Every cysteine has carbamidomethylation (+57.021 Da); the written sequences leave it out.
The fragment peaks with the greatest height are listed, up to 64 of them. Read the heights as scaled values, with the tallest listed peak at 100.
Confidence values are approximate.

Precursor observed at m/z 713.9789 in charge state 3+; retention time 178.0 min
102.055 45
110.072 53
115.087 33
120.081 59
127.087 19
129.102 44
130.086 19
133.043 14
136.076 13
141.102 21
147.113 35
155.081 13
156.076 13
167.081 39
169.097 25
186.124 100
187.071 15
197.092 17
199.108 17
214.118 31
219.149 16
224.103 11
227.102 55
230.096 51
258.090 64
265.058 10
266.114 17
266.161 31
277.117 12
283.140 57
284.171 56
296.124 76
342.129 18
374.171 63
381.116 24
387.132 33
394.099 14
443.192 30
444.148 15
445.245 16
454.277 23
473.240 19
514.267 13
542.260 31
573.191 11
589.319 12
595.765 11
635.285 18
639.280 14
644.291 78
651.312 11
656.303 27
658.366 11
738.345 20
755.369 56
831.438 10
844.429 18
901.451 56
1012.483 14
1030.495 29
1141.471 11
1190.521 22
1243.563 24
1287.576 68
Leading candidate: NVS[Phospho]PEFVPCEGEGGFGLHK
Certainty: very high, 99%
Modified residues: phosphorylation on S3
Monoisotopic mass: 2138.9133 Da
Precursor mass error: +0.8 ppm
Explained intensity: 72%
Source protein: Centrosomal protein of 152 kDa (CEP152, O94986)
Species: Homo sapiens
Neutral mass: 2138.915 Da
Stretches of unproven order: N1-V2, P4-V7, E12-G13, G14-F15, G16-L17
Annotation:
102.055 45 imm(E)
110.072 53 imm(H)
115.087 33 unknown
120.081 59 imm(F)
127.087 19 unknown
129.102 44 y1-H2O
130.086 19 y1-NH3
133.043 14 imm(C(cam))
136.076 13 unknown
141.102 21 unknown
147.113 35 y1
155.081 13 unknown
156.076 13 unknown
167.081 39 unknown
169.097 25 unknown
186.124 100 a2
187.071 15 internal-EG
197.092 17 b2-NH3
199.108 17 internal-PE-CO
214.118 31 b2
219.149 16 unknown
224.103 11 unknown
227.102 55 internal-PE
230.096 51 internal-PC-CO
258.090 64 internal-PC
265.058 10 internal-S[Phospho]P
266.114 17 unknown
266.161 31 y2-H2O
277.117 12 internal-EF
283.140 57 b3-H3PO4
284.171 56 y2
296.124 76 unknown
342.129 18 unknown
374.171 63 internal-PEF
381.116 24 b3
387.132 33 internal-PCE
394.099 14 internal-S[Phospho]PE
443.192 30 unknown
444.148 15 unknown
445.245 16 unknown
454.277 23 y4
473.240 19 internal-PEFV
514.267 13 unknown
542.260 31 unknown
573.191 11 unknown
589.319 12 unknown
595.765 11 y11^2
635.285 18 y12-H2O^2
639.280 14 unknown
644.291 78 y12^2
651.312 11 unknown
656.303 27 b6-H3PO4
658.366 11 y6
738.345 20 unknown
755.369 56 b7-H3PO4
831.438 10 unknown
844.429 18 y8
901.451 56 y9
1012.483 14 y10-H2O
1030.495 29 y10
1141.471 11 unknown
1190.521 22 y11
1243.563 24 unknown
1287.576 68 y12

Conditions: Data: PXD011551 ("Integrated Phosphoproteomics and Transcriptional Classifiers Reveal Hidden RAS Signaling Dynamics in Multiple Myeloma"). The sample was sourced from Homo sapiens. Sample conditions: health: multiple myeloma; strain: AMO-1; extract: phosphopeptide enrichment (Fe3+-IMAC). The protease here was trypsin. MS2 spectra: HCD, acquired on Q Exactive Plus.